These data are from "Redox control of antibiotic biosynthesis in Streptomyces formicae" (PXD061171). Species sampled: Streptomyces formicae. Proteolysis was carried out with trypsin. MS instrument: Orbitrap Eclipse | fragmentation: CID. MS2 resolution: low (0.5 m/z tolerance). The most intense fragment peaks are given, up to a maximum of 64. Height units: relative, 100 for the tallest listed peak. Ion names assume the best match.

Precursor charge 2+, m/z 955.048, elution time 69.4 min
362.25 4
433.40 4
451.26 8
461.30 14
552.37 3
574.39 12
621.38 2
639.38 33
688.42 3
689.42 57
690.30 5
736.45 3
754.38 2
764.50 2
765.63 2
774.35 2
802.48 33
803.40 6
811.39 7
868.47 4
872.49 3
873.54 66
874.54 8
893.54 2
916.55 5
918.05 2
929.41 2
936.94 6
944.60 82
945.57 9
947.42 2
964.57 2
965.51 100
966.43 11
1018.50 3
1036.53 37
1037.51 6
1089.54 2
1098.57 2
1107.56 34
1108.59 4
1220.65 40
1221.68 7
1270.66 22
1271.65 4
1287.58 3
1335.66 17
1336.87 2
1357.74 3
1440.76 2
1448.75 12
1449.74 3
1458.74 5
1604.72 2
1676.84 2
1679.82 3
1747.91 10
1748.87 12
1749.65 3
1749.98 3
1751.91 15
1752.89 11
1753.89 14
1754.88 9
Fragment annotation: [(965.51, "y7"), (944.60, "b7"), (873.54, "b6"), (689.42, "b4"), (1220.65, "y10"), (1036.53, "y8"), (1107.56, "y9"), (639.38, "y3"), (802.48, "b5"), (1270.66, "b11"), (1335.66, "y11"), (461.30, "b2"), (574.39, "b3"), (1448.75, "y12"), (966.43, "y7+i"), (945.57, "b7+i"), (451.26, "y1"), (874.54, "b6+i"), (1221.68, "y10+i"), (811.39, "y5"), (803.40, "b5+i"), (1037.51, "y8+i"), (690.30, "b4+i"), (1458.74, "b13"), (916.55, "a7"), (868.47, "y6"), (362.25, "b1"), (1108.59, "y9+i"), (1271.65, "b11+i"), (552.37, "y2"), (1018.50, "y8-18"), (1449.74, "y12+i"), (736.45, "y4-18"), (1357.74, "b12"), (1440.76, "b13-18"), (1098.57, "b9"), (754.38, "y4"), (621.38, "y3-18"), (947.42, "y7-18"), (1089.54, "y9-18")]
Match: (+304.21)-GVIDIAAPGGDSTK(+304.21) (very high)
Modified residues: a TMTpro tag on the N-terminus and a TMTpro tag on K14
Chemical formula: C71[13C]14H143N17[15N]4O27
Backbone bonds with an ion: 13 of 13
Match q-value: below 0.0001
From protein: Secreted subtilisin-like protease (KY5_1732, A0A291Q4P7)
Taxon: Streptomyces formicae
Measured neutral mass: 1908.081 Da
Order not fixed by the main ion series: none